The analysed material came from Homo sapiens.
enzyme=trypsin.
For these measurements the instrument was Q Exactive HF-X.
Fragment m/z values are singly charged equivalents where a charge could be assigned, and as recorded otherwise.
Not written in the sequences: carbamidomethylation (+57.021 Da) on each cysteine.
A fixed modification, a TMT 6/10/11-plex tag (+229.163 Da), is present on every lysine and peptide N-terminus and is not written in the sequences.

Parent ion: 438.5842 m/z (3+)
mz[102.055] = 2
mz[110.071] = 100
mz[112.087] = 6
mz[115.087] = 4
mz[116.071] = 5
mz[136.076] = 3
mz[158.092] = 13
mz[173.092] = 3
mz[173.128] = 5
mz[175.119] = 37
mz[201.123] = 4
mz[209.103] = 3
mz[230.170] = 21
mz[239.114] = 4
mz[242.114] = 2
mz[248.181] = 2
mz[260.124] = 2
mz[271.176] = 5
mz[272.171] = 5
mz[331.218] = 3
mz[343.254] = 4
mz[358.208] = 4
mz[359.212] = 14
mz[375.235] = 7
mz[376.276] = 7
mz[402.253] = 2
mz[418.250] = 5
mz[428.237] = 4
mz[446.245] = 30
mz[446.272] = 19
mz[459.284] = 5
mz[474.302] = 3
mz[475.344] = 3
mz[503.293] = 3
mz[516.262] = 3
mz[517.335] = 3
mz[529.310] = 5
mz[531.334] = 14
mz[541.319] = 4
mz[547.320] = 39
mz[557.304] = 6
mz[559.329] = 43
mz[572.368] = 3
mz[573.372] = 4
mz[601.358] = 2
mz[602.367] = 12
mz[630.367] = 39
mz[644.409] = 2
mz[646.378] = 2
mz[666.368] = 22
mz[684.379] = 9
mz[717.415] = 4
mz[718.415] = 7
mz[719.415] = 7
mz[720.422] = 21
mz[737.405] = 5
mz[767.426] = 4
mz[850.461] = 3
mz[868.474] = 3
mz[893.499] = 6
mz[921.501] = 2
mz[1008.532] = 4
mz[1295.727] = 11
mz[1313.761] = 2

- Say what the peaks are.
  102.055 E immonium, 110.071 H immonium, 112.087 R-NH3 immonium, 158.092 y1-NH3, 173.092 internal TA, 173.128 internal SL-CO, 175.119 y1, 201.123 internal SL, 209.103 internal AH, 230.170 whole tag, 239.114 internal HT, 242.114 internal TAS-H2O, 260.124 internal TAS, 271.176 y2-NH3, 331.218 a1, 358.208 y3-NH3, 359.212 b1, 375.235 y3, 418.250 a2, 428.237 b2-H2O, 446.245 b2, 446.272 y4, 529.310 y5-H2O, 531.334 a3, 541.319 b3-H2O, 547.320 y5, 559.329 b3, 602.367 a4, 630.367 b4, 666.368 y6-H2O, 684.379 y6, 737.405 y7-H2O, 767.426 b5, 850.461 b6-H2O, 868.474 b6, 921.501 b7-H2O, 1008.532 b8-H2O

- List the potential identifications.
  ESLAHTASLR
P(correct): 0.99

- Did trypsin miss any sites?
  None were missed.

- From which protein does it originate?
  TBC1 domain family member 2A (TBC1D2, Q9BYX2), residues 384 to 393.

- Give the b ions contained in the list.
  b1, b2, b3, b4, b5 and b6.